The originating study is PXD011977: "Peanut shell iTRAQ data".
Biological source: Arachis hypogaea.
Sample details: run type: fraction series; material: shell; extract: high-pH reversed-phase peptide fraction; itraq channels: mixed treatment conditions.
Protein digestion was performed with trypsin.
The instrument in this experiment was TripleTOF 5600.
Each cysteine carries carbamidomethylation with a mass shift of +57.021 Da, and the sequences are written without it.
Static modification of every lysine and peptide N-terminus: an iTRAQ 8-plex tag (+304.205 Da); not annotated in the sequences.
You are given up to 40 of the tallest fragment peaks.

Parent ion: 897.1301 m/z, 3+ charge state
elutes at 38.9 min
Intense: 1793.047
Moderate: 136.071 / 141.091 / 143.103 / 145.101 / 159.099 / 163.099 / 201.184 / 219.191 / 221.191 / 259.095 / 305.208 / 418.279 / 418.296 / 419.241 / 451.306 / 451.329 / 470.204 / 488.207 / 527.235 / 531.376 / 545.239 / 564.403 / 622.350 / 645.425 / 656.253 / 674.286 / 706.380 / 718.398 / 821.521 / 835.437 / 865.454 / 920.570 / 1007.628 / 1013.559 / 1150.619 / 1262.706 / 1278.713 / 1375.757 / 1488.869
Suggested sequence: MANPFVIGSGPPGTNYTVMK, about even
Precursor neutral mass: 2688.368 Da
Fragment assignments: 1375.757 b11, 706.380 y10^2+, 718.398 b4, 865.454 b5